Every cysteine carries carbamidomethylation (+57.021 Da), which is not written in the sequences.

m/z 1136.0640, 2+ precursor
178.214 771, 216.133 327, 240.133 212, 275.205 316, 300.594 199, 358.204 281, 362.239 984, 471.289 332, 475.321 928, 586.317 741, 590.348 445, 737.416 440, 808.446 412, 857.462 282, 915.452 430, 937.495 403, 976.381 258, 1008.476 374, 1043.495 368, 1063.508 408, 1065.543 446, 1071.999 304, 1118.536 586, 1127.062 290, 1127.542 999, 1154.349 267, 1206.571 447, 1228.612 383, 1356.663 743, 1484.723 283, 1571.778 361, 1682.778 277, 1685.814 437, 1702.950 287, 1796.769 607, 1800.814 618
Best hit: KQTIDNSQGAYQEAFDISKK
Confidence: very high, 99%
Modified residues: none; Molecular formula: C98H155N27O35; Monoisotopic mass: 2270.1179 Da; Mass error: -2.0 ppm; Bonds covered: 16 of 19; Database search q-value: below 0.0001; From protein: 14-3-3 protein theta (YWHAQ, P27348); Location: 139-158
Fragment matches:
y2: 275.205
y3: 362.239
y4: 475.321
y5: 590.348
y6: 737.416
y7: 808.446
y8: 937.495
y9: 1065.543
y10: 1228.612
y12: 1356.663
y13: 1484.723
y14: 1571.778
y15: 1685.814
y16: 1800.814
y19^2+: 1071.999
b3: 358.204
b4: 471.289
b5: 586.317
b8: 915.452
b10: 1043.495
b11: 1206.571
b16: 1796.769
y19-NH3^2+: 1063.508
b2-NH3: 240.133
parent-H2O^2+: 1127.062
parent-NH3^2+: 1127.542
int(SK): 216.133

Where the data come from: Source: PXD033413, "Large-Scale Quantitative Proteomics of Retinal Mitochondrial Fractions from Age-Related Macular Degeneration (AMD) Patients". Organism: Homo sapiens. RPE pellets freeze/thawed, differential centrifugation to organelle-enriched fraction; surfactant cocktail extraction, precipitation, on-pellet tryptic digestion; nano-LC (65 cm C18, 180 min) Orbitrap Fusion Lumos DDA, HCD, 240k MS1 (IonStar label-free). Proteins were digested with trypsin. Instrument: Orbitrap Fusion Lumos.